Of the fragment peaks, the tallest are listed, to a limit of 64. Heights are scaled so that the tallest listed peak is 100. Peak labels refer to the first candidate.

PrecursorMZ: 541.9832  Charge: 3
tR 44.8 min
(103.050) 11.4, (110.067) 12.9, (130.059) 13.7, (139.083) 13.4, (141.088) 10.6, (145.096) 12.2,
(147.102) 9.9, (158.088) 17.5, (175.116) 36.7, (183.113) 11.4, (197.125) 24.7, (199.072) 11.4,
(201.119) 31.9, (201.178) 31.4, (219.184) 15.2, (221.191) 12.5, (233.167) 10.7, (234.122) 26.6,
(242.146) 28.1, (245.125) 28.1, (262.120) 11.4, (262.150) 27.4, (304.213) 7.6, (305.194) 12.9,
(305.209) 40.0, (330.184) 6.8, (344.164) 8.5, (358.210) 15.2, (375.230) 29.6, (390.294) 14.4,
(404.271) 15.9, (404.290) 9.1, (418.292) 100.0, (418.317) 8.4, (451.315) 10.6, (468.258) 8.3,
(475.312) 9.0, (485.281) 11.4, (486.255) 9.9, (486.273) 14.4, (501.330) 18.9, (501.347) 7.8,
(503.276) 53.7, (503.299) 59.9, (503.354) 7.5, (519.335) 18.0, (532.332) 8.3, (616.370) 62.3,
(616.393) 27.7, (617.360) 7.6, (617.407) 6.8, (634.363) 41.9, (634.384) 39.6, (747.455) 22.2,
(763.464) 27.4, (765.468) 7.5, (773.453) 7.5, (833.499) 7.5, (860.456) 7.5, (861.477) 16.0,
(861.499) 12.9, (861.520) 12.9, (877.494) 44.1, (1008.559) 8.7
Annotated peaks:
175.12: y_1 +R
262.15: y_2 +S
375.23: y_3 +I
503.30: y_4 +Q
616.37: y_5 +L
877.49: y_7 +NF
418.29: b_1 +[iTRAQ8plex]-L
519.34: b_2 +T
634.36: b_3 +N[Deamidated]
747.46: b_4 +L
861.50: b_5 +N
1008.56: b_6 +F
158.09: y_1-NH3
245.13: y_2-NH3
358.21: y_3-NH3
485.28: y_4-H2O
486.27: y_4-NH3
860.46: y_7-NH3
501.33: b_2-H2O
390.29: a_1
833.50: a_5
242.15: internal LQ
305.21: whole tag
Peptide call: [iTRAQ8plex]-LTN[Deamidated]LNFLQISR
Certainty: 99%
Close rivals: none close
Modifications: an iTRAQ 8-plex tag on the N-terminus and deamidation on N3 | Calculated mass: 1622.9299 Da | Error: -1.3 ppm | Bond coverage: 10 of 10 | From protein: Leucine-rich repeat-containing N-terminal plant-type domain-containing protein (Ahy_A06g026677, A0A445CLA4) | Residues: 122-132 | Taxon: Arachis hypogaea

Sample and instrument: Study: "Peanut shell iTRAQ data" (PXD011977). Organism(s): Arachis hypogaea. Experimental condition: run type: fraction series; material: shell; extract: high-pH reversed-phase peptide fraction; itraq channels: mixed treatment conditions. The enzyme used for digestion was trypsin. Tandem mass spectra were obtained on TripleTOF 5600.